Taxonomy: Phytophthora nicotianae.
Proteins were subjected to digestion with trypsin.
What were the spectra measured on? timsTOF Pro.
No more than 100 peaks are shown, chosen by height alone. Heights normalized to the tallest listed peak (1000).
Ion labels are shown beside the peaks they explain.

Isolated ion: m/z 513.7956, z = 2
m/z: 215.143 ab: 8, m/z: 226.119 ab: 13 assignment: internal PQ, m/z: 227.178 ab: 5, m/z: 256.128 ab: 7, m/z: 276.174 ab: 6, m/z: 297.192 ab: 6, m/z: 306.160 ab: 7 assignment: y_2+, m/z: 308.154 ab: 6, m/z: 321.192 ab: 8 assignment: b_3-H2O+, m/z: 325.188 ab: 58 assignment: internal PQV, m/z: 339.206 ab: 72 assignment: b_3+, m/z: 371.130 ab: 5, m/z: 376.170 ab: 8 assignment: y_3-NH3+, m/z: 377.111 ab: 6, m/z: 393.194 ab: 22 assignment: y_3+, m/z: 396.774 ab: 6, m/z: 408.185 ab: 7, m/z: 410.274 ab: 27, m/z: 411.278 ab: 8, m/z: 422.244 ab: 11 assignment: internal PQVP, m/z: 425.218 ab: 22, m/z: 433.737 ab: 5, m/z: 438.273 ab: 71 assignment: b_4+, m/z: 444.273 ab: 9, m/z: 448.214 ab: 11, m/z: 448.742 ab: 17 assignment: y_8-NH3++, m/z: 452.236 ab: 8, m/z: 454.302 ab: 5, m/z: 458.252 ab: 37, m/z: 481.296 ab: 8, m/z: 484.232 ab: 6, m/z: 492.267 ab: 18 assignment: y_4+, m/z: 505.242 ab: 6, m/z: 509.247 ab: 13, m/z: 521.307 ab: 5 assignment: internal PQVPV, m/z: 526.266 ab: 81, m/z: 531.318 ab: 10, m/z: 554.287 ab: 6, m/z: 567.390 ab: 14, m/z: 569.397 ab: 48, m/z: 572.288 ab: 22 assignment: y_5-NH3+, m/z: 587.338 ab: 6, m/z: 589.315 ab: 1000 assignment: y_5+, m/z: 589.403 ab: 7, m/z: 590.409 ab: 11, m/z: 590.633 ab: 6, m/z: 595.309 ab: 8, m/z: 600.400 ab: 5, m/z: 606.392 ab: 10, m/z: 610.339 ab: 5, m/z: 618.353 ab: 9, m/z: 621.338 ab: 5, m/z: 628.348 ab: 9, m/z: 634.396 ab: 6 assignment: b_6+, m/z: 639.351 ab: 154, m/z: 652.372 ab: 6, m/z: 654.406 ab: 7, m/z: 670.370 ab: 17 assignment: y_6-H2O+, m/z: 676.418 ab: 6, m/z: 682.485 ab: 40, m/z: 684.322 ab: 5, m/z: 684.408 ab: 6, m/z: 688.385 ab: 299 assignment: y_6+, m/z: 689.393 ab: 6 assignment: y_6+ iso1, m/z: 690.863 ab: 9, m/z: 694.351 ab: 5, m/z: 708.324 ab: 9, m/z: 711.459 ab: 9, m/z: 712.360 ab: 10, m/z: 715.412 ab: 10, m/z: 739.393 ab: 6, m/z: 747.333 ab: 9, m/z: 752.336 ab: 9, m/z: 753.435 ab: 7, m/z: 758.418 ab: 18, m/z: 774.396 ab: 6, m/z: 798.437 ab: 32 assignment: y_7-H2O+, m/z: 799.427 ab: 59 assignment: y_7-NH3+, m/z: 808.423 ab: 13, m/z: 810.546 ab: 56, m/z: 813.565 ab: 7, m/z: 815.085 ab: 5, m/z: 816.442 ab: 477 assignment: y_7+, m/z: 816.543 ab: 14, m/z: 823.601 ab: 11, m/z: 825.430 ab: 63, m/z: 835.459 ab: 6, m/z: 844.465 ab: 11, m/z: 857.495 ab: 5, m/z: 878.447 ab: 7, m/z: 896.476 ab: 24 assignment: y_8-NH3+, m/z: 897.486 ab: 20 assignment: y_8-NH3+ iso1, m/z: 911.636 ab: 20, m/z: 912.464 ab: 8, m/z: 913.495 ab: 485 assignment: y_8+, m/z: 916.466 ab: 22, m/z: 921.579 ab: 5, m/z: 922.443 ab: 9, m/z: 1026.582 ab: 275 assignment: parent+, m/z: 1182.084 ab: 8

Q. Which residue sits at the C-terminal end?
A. The residue is arginine (R).

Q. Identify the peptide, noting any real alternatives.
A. LPQVPVSMR, 99%
Further peaks fit a co-eluting peptide: DSWITSYR [z=2] - 425.218 is y_3+; 526.266 is y_4+; 639.351 is y_5+; 825.430 is y_6+; 912.464 is y_7+